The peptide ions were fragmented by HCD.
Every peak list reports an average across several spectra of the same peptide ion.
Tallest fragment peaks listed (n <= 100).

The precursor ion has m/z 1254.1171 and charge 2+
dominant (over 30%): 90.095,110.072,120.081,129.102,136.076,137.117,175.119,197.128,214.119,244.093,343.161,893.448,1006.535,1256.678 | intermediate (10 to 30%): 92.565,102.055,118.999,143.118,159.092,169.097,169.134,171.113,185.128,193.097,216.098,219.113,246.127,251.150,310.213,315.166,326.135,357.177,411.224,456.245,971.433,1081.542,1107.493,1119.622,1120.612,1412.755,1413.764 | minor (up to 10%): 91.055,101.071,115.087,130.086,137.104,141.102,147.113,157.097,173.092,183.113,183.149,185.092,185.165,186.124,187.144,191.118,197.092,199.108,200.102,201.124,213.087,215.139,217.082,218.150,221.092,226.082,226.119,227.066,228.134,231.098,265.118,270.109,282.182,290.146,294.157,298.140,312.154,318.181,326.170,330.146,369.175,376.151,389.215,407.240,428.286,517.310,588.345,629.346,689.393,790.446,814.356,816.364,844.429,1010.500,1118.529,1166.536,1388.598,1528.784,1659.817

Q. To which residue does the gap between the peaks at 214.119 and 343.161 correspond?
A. Observed difference: 129.042. Matching residue: glutamate (E). Residue mass: 129.043.

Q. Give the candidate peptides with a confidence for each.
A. VNEIETYMDGVHLICTTAKVDR - confident

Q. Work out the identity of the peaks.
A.
immonium E: 102.055
immonium H: 110.072
immonium Y: 136.076
y1: 175.119
a2: 186.124
b2-NH3: 197.092
b2: 214.119
y2: 290.146
int(GVH): 294.157
a3: 315.166
b3-NH3: 326.135
b3: 343.161
int(NEI): 357.177
y3: 389.215
int(GVHL): 407.240
b4: 456.245
y4: 517.310
y5: 588.345
y6: 689.393
y7: 790.446
y8: 893.448
y9: 1006.535
y10: 1119.622
y10 13C: 1120.612
y11: 1256.678

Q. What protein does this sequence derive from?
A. PTS system galactitol-specific EIIB component (gatB, P37188), residues 41 to 62.

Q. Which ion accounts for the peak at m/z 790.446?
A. mz=790.446; ion=y7; description=the last 7 residues (TTAKVDR), charge 1+

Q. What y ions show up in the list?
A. y1, y2, y3, y4, y5, y6, y7, y8, y9, y10 and y11.

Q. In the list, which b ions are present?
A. b2, b3 and b4.